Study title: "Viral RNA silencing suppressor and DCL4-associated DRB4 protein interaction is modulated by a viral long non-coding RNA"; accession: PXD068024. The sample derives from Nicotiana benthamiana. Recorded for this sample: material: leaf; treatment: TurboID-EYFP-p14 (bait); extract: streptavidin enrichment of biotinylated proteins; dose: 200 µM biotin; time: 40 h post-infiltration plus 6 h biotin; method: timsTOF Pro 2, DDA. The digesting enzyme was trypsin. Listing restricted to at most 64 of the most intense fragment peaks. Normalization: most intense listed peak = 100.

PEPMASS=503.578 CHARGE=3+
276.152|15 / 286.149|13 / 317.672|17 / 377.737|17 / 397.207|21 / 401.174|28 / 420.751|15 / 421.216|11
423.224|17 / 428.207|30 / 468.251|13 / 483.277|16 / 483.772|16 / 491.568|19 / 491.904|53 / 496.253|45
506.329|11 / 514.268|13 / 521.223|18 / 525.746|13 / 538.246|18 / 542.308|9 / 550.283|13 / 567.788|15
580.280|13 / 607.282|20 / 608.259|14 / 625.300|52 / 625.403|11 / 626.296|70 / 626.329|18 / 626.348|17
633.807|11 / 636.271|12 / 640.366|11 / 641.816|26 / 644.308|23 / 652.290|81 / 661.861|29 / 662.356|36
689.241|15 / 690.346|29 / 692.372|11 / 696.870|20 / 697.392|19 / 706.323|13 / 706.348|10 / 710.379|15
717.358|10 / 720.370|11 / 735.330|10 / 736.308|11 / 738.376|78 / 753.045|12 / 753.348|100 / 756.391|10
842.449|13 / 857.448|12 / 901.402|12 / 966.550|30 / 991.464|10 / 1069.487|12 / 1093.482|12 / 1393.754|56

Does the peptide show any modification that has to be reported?
No, nothing to report.

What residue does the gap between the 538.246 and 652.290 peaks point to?
A residue mass of 114.043, that of asparagine (N), matches the observed gap of 114.044.

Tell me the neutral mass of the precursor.
Applying (m/z − 1.00728) × 3 yields 1507.712 Da.

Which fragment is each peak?
276.152 y2
423.224 y3
538.246 y4
652.290 y5
753.348 y6
633.807 y10^2
690.346 y11^2
514.268 b4
756.391 b6
857.448 b7
521.223 y4-17
735.330 y6-18
736.308 y6-17
496.253 b4-18
625.300 b5-18
738.376 b6-18
1069.487 b9-17

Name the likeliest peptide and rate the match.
{"ELDRELTNDFEK": "very high"}

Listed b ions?
b4, b6 and b7.

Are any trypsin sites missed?
Total missed: 1 (after R4).

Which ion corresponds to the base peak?
The ion y6 gives the peak at m/z 753.348; it corresponds to the last 6 residues (TNDFEK), charge 1+.